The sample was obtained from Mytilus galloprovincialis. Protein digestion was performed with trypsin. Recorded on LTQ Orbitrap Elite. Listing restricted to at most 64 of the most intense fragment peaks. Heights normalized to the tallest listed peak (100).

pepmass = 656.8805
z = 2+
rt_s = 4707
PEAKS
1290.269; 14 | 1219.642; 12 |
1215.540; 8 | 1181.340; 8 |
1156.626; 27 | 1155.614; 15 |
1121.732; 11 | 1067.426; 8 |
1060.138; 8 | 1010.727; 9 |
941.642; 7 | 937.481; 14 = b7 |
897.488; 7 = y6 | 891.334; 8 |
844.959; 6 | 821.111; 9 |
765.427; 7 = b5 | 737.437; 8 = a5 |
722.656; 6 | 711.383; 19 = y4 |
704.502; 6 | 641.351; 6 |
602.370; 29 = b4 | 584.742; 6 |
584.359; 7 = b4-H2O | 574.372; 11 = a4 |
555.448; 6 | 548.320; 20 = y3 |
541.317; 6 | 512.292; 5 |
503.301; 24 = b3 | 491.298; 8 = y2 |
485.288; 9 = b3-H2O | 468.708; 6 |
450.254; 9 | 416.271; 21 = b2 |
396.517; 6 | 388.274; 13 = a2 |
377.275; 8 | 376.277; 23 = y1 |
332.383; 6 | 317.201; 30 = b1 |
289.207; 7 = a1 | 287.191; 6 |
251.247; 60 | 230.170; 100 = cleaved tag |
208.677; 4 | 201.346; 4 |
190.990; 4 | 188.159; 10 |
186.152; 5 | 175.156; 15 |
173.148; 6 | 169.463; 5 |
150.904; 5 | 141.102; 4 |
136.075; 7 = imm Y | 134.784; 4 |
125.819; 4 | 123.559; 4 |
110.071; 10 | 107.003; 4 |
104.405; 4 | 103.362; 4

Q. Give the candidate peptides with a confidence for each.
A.
  (+229.16)-SVSVYGDK(+229.16) (confidence 0.99)

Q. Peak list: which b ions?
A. b1, b2, b3, b4, b5 and b7.

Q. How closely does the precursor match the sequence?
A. theoretical_mz=656.8793; error=+1.9 ppm.

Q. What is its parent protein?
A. NTR domain-containing protein (MGAL_10B092205A, A0A8B6BPL4), residues 115 to 122.

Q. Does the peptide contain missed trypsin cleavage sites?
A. Count: 0.